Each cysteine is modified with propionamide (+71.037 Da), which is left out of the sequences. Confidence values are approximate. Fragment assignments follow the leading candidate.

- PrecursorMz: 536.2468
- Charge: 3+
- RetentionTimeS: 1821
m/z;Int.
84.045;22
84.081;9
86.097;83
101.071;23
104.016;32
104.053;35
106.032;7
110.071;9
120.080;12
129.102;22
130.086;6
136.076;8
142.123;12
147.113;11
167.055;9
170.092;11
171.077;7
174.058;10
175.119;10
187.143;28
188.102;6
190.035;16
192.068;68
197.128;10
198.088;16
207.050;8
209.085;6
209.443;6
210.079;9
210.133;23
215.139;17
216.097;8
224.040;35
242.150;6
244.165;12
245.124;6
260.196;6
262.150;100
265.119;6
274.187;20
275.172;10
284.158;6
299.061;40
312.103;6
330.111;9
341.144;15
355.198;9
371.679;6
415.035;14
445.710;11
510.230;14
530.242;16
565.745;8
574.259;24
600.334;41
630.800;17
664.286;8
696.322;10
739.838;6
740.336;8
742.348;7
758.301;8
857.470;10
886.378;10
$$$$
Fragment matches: 175.12: y1 | 262.15: y2 | 445.71: y7 2+ | 510.23: y8 2+ | 574.26: y9 2+ | 630.80: y10 2+ | 696.32: y11 2+ | 739.84: y12 2+ | 216.10: b2 | 245.12: y2-NH3 | 742.35: y6-NH3 | 371.68: y6-NH3 2+ | 565.75: y9-NH3 2+ | 198.09: b2-H2O | 330.11: b3-NH3 | 664.29: b11-H2O 2+ | 101.07: a1 | 188.10: a2 | 530.24: precursor-H2O 3+ | 84.05: E-H2O immonium | 86.10: L/I immonium | 104.05: M immonium | 740.34: y12 2+ iso1
ID: QSMLQEMPERDSR
Confidence: confident, 99%
Modifications: none; Error: -3.3 ppm; Share of listed intensity explained: 43%; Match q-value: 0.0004; From protein: Ubiquinol-cytochrome-c reductase complex assembly factor 3 (Uqcc3, Q8K2T4); Position in protein: 36-48; Protein's organism: Mus musculus; Neutral mass: 1605.719 Da; Order taken from the database: M7-D11

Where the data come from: Sample organism: Mus musculus. Recorded for this sample: strain: NIH-3T3; material: fibroblast cells; treatment: retroviral transduction of ARHGAP36-LAP; time: 24 hours after transduction; medium: DMEM with 10% calf serum; extract: LAP tandem affinity purification (anti-GFP and S-protein beads), on-bead digest. Proteolytic enzyme: trypsin.